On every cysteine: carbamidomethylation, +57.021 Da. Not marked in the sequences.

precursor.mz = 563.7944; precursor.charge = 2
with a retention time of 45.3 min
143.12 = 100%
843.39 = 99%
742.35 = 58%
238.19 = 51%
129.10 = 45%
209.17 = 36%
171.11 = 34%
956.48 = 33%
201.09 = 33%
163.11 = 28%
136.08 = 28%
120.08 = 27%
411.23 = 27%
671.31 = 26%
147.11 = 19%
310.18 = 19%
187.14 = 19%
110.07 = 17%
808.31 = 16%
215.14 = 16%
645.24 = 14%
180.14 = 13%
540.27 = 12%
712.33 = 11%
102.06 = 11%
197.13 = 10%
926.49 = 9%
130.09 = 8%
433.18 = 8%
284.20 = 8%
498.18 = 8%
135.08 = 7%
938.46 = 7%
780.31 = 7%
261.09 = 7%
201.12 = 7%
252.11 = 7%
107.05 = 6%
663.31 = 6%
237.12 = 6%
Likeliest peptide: GIITAMETYK
Chance of being right: 0.99
Modified residues: none
Elemental formula: C50H83N11O16S
Monoisotopic mass: 1125.5740 Da
Intensity explained: 66%
Backbone bonds with an ion: 8 of 9
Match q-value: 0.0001
Precursor neutral mass: 1125.574 Da
Stretches of unproven order: G1-I2
Fragment matches: 147.11 (y1); 310.18 (y2); 411.23 (y3); 540.27 (y4); 671.31 (y5); 742.35 (y6); 843.39 (y7); 956.48 (y8); 171.11 (b2); 284.20 (b3); 129.10 (y1-H2O); 130.09 (y1-NH3); 938.46 (y8-H2O); 143.12 (a2); 187.14 (IT-CO internal); 197.13 (IT-H2O internal); 215.14 (IT internal); 261.09 (ME internal); 433.18 (TAME internal); 102.06 (immonium E); 136.08 (immonium Y)

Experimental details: Cleaved with trypsin. Spectra from Q Exactive, fragmentation method HCD.